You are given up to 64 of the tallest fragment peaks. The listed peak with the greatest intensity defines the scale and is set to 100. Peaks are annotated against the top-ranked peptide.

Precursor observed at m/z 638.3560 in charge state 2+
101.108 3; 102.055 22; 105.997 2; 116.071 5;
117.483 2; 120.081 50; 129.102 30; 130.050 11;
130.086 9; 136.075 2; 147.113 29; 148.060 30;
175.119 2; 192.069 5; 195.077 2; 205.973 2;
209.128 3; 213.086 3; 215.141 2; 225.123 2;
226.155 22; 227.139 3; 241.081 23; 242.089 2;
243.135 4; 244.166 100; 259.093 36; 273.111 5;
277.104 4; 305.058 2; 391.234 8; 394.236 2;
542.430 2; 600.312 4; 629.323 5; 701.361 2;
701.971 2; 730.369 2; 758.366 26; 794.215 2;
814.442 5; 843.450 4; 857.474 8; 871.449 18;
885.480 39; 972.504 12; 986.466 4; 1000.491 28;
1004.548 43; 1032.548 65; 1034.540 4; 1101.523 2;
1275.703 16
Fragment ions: 147.113 y1, 244.166 y2, 391.234 y3, 600.312 b5, 701.361 b6, 814.442 b7, 885.480 b8, 1032.548 b9, 129.102 y1-H2O, 130.086 y1-NH3, 226.155 y2-H2O, 227.139 y2-NH3, 1004.548 a9, 1275.703 precursor, 215.141 int TI, 101.108 immonium K, 120.081 immonium F
Best hit: TNLRDTIAFPK - 99%
Modified residues: none
Molecular formula: C57H94N16O17
Monoisotopic mass: 1274.6983 Da
Precursor mass error: -0.7 ppm
Intensity explained: 60%
Bonds covered: 6 of 10
From protein: Aspartate--tRNA(Asp/Asn) ligase (aspS, O32038)
Location: 549-559
Organism: Bacillus subtilis
Order taken from the database: T1-D5

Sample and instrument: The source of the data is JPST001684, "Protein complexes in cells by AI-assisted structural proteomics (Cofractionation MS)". Material from Bacillus subtilis subsp. subtilis str. 168 was analysed. Sample conditions: strain: 168. Proteins were proteolysed with trypsin. Instrument: Q Exactive.